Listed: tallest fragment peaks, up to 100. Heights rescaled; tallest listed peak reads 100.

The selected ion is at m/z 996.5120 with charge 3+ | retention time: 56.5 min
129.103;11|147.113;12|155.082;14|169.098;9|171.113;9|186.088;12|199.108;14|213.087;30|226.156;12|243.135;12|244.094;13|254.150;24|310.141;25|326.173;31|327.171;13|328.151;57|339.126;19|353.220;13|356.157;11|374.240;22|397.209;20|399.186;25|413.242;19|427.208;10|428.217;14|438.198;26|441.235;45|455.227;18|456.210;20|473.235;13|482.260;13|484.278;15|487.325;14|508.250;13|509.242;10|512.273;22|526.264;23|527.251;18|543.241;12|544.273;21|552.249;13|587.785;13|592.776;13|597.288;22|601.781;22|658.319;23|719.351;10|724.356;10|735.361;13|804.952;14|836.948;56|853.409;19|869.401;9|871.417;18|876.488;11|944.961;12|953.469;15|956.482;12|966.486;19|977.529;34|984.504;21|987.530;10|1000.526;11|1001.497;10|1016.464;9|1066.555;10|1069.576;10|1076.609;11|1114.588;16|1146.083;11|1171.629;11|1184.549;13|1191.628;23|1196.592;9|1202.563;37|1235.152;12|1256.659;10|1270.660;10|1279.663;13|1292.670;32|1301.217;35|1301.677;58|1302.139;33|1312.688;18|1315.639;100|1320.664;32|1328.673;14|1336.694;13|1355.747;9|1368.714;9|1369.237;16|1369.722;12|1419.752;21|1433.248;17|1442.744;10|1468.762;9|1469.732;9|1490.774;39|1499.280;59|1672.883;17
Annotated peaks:
147.113 y1 +K
374.240 y3 +NL
487.325 y4 +L
876.488 y7 +EM(+15.99)I
977.529 y8 +T
1076.609 y9 +V
1191.628 y10 +D
1320.664 y11 +E
1419.752 y12 +V
1672.883 y15 +PGV
836.948 y15 2+
1016.464 b8
552.249 b9 2+ +S
1202.563 b10 +V
601.781 b10 2+
1315.639 b11 +I
658.319 b11 2+
1469.732 b13 +PG
735.361 b13 2+
129.103 y1-H2O
1355.747 y12-CH4SO
804.952 y15-CH4SO 2+
543.241 b9-H2O 2+
1184.549 b10-H2O
592.776 b10-H2O 2+
254.150 int(PGV)
353.220 int(PGVV)
482.260 int(PGVVE)
597.288 int(PGVVED)
Best candidate: MDKVEHEFSVIPGVVEDVTEM(+15.99)ILNLK (prob. 99%)
Modified residues: oxidation on M21 | Chemical formula: C132H215N31O43S2 | Precursor mass error: +3.7 ppm | Order not shown by the fragments: M1-F8, P12-G13, E20-I22, N24-L25

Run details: Species in the dataset: Cellulophaga lytica and Pseudosulfitobacter pseudonitzschiae. Sample details: material: cells from agar colonies; medium: RMAR agar (1.2% agar). Enzyme: trypsin. Note that the data were acquired on Orbitrap Exploris 480 with HCD fragmentation.